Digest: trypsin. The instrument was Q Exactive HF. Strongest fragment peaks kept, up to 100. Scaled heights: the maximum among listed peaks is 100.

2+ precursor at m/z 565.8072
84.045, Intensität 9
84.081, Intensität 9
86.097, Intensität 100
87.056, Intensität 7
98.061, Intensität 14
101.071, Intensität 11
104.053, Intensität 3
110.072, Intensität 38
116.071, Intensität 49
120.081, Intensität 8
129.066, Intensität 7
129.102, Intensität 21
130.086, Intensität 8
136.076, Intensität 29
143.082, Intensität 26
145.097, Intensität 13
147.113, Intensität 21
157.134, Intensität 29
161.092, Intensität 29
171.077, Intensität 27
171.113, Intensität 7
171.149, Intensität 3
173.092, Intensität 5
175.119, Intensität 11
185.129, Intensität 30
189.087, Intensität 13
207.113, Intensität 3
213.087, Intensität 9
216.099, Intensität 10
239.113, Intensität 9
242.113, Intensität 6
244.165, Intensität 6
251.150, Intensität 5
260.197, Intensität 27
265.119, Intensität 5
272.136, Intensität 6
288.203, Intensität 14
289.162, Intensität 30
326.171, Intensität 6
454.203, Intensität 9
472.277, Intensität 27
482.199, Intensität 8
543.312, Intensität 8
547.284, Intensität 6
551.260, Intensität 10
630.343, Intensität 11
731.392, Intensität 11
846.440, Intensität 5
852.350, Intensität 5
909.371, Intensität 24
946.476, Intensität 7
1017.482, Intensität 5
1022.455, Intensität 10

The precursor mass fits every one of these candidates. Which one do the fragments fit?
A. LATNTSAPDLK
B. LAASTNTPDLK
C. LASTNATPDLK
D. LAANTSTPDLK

Select A (LATNTSAPDLK).

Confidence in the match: 99%
Annotation: immonium L/I 86.097; b2 185.129; a2 157.134; y4 472.277; y2 260.197; y1-18 129.102; y1 147.113; y6 630.343; y7 731.392; immonium K-17 84.081; y1-17 130.086; y5 543.312; immonium N 87.056; y9 946.476; int. PDL 326.171